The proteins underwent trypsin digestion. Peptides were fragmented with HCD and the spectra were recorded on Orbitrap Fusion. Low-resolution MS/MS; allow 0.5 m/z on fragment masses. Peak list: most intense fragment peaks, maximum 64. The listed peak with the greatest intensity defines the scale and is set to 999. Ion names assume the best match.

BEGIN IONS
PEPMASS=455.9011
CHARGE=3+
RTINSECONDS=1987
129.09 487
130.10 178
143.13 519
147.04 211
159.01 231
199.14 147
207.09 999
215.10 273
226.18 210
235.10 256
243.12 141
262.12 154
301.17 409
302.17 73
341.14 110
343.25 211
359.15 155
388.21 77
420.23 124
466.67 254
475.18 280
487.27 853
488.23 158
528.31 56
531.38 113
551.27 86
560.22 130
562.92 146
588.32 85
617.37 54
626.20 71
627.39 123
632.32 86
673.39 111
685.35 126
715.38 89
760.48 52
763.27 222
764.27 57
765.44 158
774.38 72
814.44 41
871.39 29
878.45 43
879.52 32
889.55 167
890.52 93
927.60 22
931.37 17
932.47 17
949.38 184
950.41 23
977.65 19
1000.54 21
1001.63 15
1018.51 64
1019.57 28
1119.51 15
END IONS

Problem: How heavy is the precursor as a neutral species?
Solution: Result 1364.681 Da; calc: (m/z − 1.00728) × 3.

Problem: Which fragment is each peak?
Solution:
147.04	y1 +K
262.12	y2 +D
487.27	y4 +PK
673.39	y6 +SV
774.38	y7 +T
388.21	y7++
889.55	y8 +D
1018.51	y9 +E
235.10	b2 +SF
129.09	y1-H2O
871.39	y8-H2O
1000.54	y9-H2O
207.09	a2
488.23	y4 isotope
890.52	y8 isotope
1001.63	y9-H2O isotope
1019.57	y9 isotope

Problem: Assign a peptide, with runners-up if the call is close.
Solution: SFLEDTSVPKDK
Match probability: 99%

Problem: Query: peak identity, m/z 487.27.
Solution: Ion: y4. m/z: 487.27. Corresponds to the last 4 residues (PKDK), charge 1+.